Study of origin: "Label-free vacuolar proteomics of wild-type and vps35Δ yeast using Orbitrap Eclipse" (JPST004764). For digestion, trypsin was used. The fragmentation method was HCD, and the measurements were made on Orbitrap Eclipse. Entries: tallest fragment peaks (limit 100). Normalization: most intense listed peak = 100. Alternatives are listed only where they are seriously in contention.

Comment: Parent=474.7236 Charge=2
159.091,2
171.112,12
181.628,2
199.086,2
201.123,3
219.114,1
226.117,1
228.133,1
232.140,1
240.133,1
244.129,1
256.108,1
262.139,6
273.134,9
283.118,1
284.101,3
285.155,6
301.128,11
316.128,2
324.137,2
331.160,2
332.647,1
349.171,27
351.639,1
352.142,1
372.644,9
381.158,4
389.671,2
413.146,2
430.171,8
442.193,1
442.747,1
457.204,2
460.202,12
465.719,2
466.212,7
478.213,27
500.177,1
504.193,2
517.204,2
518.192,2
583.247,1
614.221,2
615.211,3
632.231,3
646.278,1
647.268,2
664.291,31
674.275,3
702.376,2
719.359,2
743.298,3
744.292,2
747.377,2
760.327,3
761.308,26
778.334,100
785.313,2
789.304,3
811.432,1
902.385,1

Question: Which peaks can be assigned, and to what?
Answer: 159.091 [Imm-W] | 171.112 [b2] | 228.133 [int(IN)] | 244.129 [y2-H2O] | 262.139 [y2] | 273.134 [int(NW-CO)] | 285.155 [b3] | 301.128 [int(NW)] | 316.128 [int(WE)] | 324.137 [y5-NH3++] | 331.160 [y3-H2O] | 332.647 [y5++] | 349.171 [y3] | 381.158 [y6-NH3++] | 389.671 [y6++] | 430.171 [int(NWE)] | 460.202 [y4-H2O] | 465.719 [parent-H2O++] | 466.212 [parent-NH3++] | 478.213 [y4] | 517.204 [int(NWES)] | 583.247 [b5-NH3] | 646.278 [y5-H2O] | 647.268 [y5-NH3] | 664.291 [y5] | 760.327 [y6-H2O] | 761.308 [y6-NH3] | 778.334 [y6] | 785.313 [b7-NH3]

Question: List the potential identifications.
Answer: GINWESDK (prob. 99%)

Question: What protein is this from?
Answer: Phospholipid-transporting ATPase accessory subunit LEM3 (LEM3, P42838), residues 263 to 270.

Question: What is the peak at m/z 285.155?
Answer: At m/z 285.155: b3, corresponding to the first 3 residues (GIN), charge 1+.

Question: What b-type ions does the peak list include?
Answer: b2 and b3.